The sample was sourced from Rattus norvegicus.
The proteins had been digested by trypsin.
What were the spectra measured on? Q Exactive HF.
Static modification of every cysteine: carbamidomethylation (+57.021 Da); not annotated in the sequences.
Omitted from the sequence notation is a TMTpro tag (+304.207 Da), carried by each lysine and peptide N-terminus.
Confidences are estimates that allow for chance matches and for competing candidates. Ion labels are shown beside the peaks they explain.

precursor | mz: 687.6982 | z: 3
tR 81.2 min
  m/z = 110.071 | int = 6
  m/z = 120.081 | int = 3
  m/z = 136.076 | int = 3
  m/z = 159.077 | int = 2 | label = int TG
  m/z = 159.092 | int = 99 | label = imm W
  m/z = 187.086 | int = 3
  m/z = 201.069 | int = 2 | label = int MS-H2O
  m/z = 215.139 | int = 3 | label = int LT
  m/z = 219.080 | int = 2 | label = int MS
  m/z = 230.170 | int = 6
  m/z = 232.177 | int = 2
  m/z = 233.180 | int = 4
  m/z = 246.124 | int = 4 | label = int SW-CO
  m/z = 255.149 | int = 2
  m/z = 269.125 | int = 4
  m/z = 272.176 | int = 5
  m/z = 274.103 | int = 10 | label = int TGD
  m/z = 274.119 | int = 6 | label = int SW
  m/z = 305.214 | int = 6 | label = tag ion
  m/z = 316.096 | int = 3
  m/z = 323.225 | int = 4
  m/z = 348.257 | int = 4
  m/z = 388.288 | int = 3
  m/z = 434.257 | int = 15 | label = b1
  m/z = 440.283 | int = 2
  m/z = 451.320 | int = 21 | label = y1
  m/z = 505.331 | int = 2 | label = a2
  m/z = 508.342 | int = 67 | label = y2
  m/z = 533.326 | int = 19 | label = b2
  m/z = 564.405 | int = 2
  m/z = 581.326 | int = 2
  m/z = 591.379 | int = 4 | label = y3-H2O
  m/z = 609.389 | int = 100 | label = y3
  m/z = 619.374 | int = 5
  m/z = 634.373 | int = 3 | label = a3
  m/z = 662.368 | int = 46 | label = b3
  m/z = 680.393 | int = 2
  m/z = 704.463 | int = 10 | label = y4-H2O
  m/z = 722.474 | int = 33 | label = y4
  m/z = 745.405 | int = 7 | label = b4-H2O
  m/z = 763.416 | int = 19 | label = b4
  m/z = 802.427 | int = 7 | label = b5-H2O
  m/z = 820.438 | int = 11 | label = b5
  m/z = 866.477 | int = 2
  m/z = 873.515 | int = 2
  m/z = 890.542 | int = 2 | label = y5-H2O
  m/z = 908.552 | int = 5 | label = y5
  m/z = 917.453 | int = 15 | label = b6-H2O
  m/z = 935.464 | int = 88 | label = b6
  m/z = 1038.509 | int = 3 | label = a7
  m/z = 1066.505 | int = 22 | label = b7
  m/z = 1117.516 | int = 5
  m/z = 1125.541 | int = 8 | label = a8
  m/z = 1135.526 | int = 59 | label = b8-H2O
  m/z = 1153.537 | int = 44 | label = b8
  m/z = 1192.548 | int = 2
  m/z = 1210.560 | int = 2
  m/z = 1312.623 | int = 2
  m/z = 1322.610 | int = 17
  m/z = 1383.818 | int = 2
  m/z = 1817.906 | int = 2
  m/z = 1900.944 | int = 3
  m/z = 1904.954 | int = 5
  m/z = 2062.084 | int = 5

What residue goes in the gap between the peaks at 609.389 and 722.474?
Difference 113.085, in line with leucine or isoleucine (L/I) (residue mass 113.084).

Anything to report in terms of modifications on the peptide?
Modifications to report: none.

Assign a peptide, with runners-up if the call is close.
EVETGDMSWLTGK (secure)

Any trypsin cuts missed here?
No missed sites.

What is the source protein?
Apoptosis-inducing factor 3 (Aifm3, A0A8I6A793), residues 583 to 595.

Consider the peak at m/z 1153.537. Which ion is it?
For m/z 1153.537, the assignment is b8: the first 8 residues (EVETGDMS), charge 1+.